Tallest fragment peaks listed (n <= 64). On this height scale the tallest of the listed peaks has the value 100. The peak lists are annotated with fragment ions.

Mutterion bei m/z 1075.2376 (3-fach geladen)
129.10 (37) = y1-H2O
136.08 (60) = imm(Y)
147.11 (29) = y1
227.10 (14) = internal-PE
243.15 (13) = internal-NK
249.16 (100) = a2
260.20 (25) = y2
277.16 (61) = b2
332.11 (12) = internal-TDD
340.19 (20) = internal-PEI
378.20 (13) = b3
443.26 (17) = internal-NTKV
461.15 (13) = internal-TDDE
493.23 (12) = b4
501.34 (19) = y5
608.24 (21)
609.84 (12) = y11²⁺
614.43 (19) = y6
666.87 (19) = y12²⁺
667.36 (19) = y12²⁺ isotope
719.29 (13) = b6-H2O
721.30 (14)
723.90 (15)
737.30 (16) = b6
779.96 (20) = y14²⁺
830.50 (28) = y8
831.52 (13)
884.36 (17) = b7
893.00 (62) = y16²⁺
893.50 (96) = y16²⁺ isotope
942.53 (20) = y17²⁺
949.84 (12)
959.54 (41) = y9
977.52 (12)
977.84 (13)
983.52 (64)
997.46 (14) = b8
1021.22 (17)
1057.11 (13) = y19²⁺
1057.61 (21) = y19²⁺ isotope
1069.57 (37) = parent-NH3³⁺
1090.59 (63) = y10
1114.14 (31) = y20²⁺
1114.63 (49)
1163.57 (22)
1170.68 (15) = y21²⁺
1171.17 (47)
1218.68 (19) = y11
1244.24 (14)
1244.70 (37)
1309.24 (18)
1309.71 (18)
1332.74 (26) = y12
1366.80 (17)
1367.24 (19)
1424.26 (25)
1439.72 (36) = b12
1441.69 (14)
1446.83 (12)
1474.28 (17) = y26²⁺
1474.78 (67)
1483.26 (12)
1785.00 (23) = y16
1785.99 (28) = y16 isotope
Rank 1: YLTDDEFINTKVPEIINKMESELGALIK
Probability: 99%
PTMs: none | Chemical formula: C145H235N33O47S | Calculated mass: 3222.6734 Da | Error: +5.5 ppm | Matched intensity: 68% | Protein: A-type ATP synthase subunit A (atpA, Q6LYE7) | Protein's organism: Methanococcus maripaludis | Residues whose order the peaks leave open: Y1-L2, D5-E6, T10-K11, P13-E14, S21-E22, G24-L26

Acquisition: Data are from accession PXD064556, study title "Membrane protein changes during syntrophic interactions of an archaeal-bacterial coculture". The study's record names Nitratidesulfovibrio vulgaris str. Hildenborough and Methanococcus maripaludis S2. Sample conditions: material: whole cells; medium: CCMA medium, anaerobic, 37 °C; time: stationary phase. The peptides result from digestion with trypsin. The peptide ions were fragmented by HCD; the mass spectrometer was Orbitrap Exploris 480.